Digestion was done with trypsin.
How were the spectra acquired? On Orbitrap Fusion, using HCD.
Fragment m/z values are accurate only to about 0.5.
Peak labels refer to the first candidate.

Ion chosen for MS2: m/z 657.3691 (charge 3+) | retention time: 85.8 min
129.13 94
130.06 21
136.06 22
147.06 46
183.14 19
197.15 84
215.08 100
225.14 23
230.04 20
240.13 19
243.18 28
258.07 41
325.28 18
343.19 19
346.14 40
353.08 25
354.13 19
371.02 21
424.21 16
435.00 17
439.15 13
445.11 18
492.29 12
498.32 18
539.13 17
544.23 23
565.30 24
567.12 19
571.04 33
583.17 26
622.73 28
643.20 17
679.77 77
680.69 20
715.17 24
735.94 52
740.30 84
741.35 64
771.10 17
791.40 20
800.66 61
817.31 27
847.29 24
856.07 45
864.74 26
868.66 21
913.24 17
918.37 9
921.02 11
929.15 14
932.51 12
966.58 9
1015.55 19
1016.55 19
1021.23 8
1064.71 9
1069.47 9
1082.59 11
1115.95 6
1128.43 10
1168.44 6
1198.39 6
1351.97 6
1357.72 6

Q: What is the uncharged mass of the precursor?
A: The m/z less the proton mass (1.00728), all multiplied by 3, is 1969.085 Da.

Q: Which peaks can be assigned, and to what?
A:
| m/z | ion |
|---|---|
| 129.13 | y1-H2O |
| 147.06 | y1 |
| 215.08 | a2 |
| 225.14 | b2-H2O |
| 243.18 | b2 |
| 258.07 | y2-NH3 |
| 343.19 | a3 |
| 346.14 | y3 |
| 353.08 | b3-H2O |
| 371.02 | b3 or y7++ |
| 435.00 | y8++ |
| 445.11 | y4 |
| 544.23 | y5 |
| 565.30 | y10++ |
| 622.73 | y11++ |
| 643.20 | y6 |
| 679.77 | y12++ |
| 735.94 | y13++ |
| 740.30 | y7 |
| 791.40 | y14-H2O++ |
| 800.66 | y14++ |
| 864.74 | y15++ |
| 868.66 | y8 |
| 921.02 | y16++ |
| 1015.55 | y9 |
| 1357.72 | y12 |

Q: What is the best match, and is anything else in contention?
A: ELQELNDLFKPVVVAQK (firm)

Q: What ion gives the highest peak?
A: It is a2 at m/z 215.08: the first 2 residues (EL), charge 1+, minus CO.